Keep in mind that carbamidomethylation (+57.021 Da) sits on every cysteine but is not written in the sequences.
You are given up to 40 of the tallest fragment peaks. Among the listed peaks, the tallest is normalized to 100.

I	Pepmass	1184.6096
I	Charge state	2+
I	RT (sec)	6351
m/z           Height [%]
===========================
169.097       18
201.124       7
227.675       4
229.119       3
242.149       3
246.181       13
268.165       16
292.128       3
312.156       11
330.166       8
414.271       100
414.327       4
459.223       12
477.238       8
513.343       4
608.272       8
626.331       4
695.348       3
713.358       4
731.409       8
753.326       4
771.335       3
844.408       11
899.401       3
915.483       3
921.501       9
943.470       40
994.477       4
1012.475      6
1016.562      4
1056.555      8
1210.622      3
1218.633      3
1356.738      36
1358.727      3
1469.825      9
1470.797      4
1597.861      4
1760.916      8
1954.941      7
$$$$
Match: EVTFMYQLPKDWVSMVPAVK
P(correct): 99%
PTMs: none | Elemental formula: C111H170N24O29S2 | Calculated monoisotopic mass: 2367.2007 Da | Precursor error: +1.7 ppm | Matched intensity: 77% | Backbone bonds with an ion: 12 of 19 | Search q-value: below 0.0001 | Protein's organism: Myxococcus xanthus | Stretches of unproven order: E1-V2, P9-D11, W12-V13, S14-M15, P17-A18, V19-K20
Ion assignments: 169.097: internal-PA | 201.124: a2 | 229.119: b2 | 242.149: internal-QL | 246.181: y2 | 268.165: internal-VPA | 292.128: internal-YQ | 312.156: b3-H2O | 330.166: b3 | 414.271: y4 | 459.223: b4-H2O | 477.238: b4 | 513.343: y5 | 608.272: b5 | 626.331: internal-PKDWV | 713.358: internal-PKDWVS | 731.409: y7 | 753.326: b6-H2O | 771.335: b6 | 899.401: b7 | 994.477: b8-H2O | 1012.475: b8 | 1016.562: y9 | 1356.738: y12 | 1469.825: y13 | 1597.861: y14 | 1760.916: y15 | 1954.941: b16

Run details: Organism of origin: Myxococcus xanthus DK 1622. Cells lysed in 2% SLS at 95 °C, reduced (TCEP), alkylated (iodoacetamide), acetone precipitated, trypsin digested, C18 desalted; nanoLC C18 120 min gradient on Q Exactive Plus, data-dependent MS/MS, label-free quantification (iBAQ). Experimental condition: strain: DK1622 derivative. Digestion was done with trypsin.